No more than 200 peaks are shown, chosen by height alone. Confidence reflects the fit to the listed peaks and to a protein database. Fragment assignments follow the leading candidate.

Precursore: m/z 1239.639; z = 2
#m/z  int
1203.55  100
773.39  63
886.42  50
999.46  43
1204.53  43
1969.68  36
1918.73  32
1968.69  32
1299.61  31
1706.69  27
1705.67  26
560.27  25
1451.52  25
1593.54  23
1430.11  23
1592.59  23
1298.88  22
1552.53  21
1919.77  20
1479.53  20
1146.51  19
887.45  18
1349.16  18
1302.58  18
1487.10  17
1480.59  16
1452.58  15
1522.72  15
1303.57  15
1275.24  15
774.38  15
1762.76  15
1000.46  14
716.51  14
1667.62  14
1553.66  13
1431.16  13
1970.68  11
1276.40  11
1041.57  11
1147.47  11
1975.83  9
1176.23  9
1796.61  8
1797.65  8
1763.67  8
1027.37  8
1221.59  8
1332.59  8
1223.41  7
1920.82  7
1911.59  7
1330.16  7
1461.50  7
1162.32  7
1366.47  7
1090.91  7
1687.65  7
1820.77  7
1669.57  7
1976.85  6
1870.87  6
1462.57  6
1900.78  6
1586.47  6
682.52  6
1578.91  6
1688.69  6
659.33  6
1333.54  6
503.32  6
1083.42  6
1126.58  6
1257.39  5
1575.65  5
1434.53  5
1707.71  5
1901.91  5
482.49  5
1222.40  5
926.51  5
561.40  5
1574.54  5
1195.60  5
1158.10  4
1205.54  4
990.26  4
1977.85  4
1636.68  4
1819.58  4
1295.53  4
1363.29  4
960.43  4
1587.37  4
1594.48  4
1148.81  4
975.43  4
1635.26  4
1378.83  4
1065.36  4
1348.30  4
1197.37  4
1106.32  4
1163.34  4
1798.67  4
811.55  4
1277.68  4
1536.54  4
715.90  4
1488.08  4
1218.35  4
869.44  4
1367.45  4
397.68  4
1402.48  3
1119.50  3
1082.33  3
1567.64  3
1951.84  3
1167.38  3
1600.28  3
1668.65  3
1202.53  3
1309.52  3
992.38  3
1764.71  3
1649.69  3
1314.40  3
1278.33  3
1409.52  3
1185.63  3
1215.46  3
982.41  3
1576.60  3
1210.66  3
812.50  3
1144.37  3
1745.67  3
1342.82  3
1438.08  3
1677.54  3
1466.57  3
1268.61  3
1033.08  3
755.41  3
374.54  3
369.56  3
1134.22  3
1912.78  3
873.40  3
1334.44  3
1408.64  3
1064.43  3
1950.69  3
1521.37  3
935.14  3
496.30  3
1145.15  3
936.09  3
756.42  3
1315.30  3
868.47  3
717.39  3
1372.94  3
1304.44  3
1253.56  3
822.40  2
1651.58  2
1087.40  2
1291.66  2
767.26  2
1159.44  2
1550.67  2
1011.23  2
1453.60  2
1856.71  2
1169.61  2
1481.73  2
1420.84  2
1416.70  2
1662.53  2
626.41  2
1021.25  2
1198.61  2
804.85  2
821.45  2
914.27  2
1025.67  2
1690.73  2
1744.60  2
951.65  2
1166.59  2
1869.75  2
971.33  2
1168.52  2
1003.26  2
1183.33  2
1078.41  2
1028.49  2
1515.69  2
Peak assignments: y5 = 560.27; y5 M+1 = 561.40; y8 = 773.39; y8 M+1 = 774.38; y9 = 886.42; y9 M+1 = 887.45; y10-NH3 = 982.41; y10 = 999.46; y10 M+1 = 1000.46; b10 = 1027.37; b10 M+1 = 1028.49; y20^2 = 1041.57; y11 = 1146.51; y11 M+1 = 1147.47; b11 = 1176.23; y12 = 1203.55; y12 M+1 = 1204.53; b12-H2O = 1257.39; y13 = 1302.58; y13 M+1 = 1303.57; y14-NH3 = 1434.53; y14 = 1451.52; y14 M+1 = 1452.58; b14-H2O = 1461.50; b14-H2O M+1 = 1462.57; b14 = 1479.53; b14 M+1 = 1480.59; y15 = 1552.53; y15 M+1 = 1553.66; b15 = 1592.59; b15 M+1 = 1593.54; y16-H2O = 1649.69; y16 = 1667.62; y16 M+1 = 1668.65; b16-H2O = 1687.65; b16-H2O M+1 = 1688.69; b16 = 1705.67; b16 M+1 = 1706.69; b17 = 1762.76; b17 M+1 = 1763.67; y17 = 1796.61; y17 M+1 = 1797.65; b19-H2O = 1900.78; b19-H2O M+1 = 1901.91; b19 = 1918.73; b19 M+1 = 1919.77; y19 = 1968.69; y19 M+1 = 1969.68; b20 = 1975.83; b20 M+1 = 1976.85
Rank 1: LLAVIGDEDTC(+45.99)VGFLLGGVGEINK, very strong
Monoisotopic mass: 2477.2546 Da | Share of listed intensity explained: 57% | Protein: V-type proton ATPase subunit F (BEMITA_LOCUS14194, A0A9P0AJS5) | Taxon: Bemisia tabaci | Measured neutral mass: 2477.263 Da | Order not shown by the fragments: L1-V4, G6-D7, G18-V19, E21-K24

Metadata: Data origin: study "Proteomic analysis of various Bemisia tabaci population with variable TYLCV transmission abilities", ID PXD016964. Derived from Bemisia tabaci. The sample: material: whole adult insects; medium: cotton seedlings. Enzyme: trypsin. Recorded on LTQ Orbitrap Velos. Fragments were measured at unit resolution, so match them within 0.5 m/z.